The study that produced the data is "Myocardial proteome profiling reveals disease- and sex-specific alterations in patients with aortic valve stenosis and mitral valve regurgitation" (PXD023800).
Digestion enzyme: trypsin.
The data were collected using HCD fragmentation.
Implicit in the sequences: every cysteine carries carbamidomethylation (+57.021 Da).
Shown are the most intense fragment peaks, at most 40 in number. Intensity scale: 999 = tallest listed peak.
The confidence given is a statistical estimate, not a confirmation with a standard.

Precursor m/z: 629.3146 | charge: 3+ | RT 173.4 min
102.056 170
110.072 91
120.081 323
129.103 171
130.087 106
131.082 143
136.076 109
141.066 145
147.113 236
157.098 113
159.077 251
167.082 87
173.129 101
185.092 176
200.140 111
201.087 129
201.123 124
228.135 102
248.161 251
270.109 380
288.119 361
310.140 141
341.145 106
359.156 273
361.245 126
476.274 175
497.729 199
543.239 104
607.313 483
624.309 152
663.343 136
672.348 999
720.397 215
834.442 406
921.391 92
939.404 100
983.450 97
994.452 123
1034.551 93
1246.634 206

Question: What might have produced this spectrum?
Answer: ASEAPSPPDSLNIMDITK [very strong, 99%]

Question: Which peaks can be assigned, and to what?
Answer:
147.113 → y1 +K
248.161 → y2 +T
361.245 → y3 +I
476.274 → y4 +D
607.313 → y5 +M
720.397 → y6 +I
834.442 → y7 +N
1034.551 → y9 +SL
1246.634 → y11 +PD
672.348 → y12 2+ +P
159.077 → b2 +AS
288.119 → b3 +E
359.156 → b4 +A
543.239 → b6 +PS
939.404 → b10
129.103 → y1-H2O
130.087 → y1-NH3
663.343 → y12-H2O 2+
141.066 → b2-H2O
270.109 → b3-H2O
341.145 → b4-H2O
921.391 → b10-H2O
131.082 → a2
157.098 → internal PS-CO
167.082 → internal PS-H2O
173.129 → internal SL-CO
185.092 → internal PS
200.140 → internal LN-CO
201.087 → internal EA
201.123 → internal SL
228.135 → internal LN
310.140 → internal PPD
102.056 → E immonium

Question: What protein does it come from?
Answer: Titin (TTN, Q8WZ42), residues 21888 to 21905.

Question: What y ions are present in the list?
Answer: y1, y2, y3, y4, y5, y6, y7, y9, y11 and y12.